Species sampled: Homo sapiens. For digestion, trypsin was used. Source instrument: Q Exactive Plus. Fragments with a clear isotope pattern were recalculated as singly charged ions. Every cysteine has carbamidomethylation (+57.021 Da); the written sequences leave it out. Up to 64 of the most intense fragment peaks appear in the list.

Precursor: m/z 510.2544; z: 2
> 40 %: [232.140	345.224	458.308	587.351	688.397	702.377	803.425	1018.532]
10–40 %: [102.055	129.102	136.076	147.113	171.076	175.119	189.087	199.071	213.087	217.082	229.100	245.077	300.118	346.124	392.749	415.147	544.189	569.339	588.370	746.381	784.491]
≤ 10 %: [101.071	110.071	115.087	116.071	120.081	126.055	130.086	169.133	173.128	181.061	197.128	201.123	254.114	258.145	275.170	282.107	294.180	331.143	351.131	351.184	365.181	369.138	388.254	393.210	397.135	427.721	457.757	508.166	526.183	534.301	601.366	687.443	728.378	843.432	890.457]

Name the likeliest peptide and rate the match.
ESTDEILGR
P(correct): 99%

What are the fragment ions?
102.055: a1+
175.119: y1+
189.087: a2+
199.071: b2-H2O+
217.082: b2+
232.140: y2+
245.077: int(DE)
294.180: y5++
300.118: b3-H2O+
345.224: y3+
346.124: int(TDE)
393.210: y7-H2O++
415.147: b4-H2O+
458.308: y4+
544.189: b5-H2O+
569.339: y5-H2O+
587.351: y5+
702.377: y6+
803.425: y7+
890.457: y8+

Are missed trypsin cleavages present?
No, none.

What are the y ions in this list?
y1, y2, y3, y4, y5, y6, y7 and y8.

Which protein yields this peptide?
Rab3 GTPase-activating protein catalytic subunit (RAB3GAP1, Q15042), residues 339 to 347.

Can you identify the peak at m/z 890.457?
The ion at m/z 890.457 is y8+, corresponding to the last 8 residues (STDEILGR), charge 1+.